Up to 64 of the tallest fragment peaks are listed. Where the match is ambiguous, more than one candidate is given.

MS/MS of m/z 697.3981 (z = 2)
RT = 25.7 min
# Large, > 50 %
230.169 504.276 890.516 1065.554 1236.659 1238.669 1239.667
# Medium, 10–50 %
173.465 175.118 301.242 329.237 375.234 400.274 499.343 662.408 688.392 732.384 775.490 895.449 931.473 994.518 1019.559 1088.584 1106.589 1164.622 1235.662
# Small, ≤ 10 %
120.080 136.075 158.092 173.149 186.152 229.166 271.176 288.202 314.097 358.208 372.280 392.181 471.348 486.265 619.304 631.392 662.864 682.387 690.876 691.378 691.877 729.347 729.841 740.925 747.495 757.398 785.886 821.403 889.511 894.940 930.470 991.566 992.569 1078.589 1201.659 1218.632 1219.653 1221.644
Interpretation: (tmt)-VAVYIDESIR
P(correct): 0.99
Modifications: a TMT 6/10/11-plex tag on the N-terminus; Molecular formula: C60[13C]4H105N14[15N]O19; Theoretical neutral mass: 1392.7816 Da; Mass error: +0.1 ppm; Cleavages seen: 9 of 9; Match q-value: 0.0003; From protein: Serine hydroxymethyltransferase (CTHT_0016310, G0S282); Residues: 420-429; Measured neutral mass: 1392.782 Da; Stretches of unproven order: none
Fragment ions: imm Y 136.075 | y1-NH3 158.092 | y1 175.118 | tag ion 230.169 | y2-NH3 271.176 | y2 288.202 | a1 301.242 | b1 329.237 | y3-NH3 358.208 | a2 372.280 | y3 375.234 | YID internal 392.181 | b2 400.274 | a3 471.348 | y4-H2O 486.265 | b3 499.343 | y4 504.276 | y5 619.304 | b4 662.408 | p-H2O++ 688.392 | y6 732.384 | a5 747.495 | b5 775.490 | b6 890.516 | y7 895.449 | a7 991.566 | a7 isotope 992.569 | y8 994.518 | b7 1019.559 | y9 1065.554 | a8 1078.589 | b8-H2O 1088.584 | b8 1106.589 | b9-H2O 1201.659

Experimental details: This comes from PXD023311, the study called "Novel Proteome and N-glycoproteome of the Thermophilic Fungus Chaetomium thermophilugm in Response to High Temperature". Sampled organism(s): Thermochaetoides thermophila. The sample was digested using trypsin. Instrument and fragmentation method: Q Exactive Plus, HCD.